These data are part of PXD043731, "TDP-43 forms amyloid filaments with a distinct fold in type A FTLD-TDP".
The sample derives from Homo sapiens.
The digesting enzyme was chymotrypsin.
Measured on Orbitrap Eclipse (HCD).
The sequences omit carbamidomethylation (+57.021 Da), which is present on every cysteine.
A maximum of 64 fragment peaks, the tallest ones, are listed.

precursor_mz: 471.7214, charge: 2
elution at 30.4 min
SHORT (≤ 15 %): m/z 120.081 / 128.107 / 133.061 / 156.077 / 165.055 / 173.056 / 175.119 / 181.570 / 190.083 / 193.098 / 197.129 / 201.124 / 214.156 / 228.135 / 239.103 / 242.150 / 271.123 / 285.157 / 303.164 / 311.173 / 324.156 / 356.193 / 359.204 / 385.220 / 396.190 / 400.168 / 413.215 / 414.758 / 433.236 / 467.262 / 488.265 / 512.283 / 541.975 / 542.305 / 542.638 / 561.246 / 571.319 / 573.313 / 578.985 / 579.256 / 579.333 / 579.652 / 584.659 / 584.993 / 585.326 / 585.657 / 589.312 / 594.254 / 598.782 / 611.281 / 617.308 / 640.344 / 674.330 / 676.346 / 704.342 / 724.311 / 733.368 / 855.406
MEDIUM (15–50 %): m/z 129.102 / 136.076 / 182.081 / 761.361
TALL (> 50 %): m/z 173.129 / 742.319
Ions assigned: [(742.319, "y6"), (173.129, "a2"), (182.081, "y1"), (136.076, "imm. Y"), (761.361, "b7"), (611.281, "y5"), (676.346, "a6"), (201.124, "b2"), (733.368, "a7"), (704.342, "b6"), (239.103, "y2"), (855.406, "y7"), (724.311, "y6-H2O"), (617.308, "b5"), (488.265, "b4"), (594.254, "y5-NH3"), (589.312, "a5")]
Match: SLMRESGY
Estimated probability: 0.99
Modifications: none | Monoisotopic mass: 941.4277 Da | Bonds covered: 7 of 7 | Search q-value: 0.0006 | Observed mass: 941.428 Da | Residues whose order the peaks leave open: none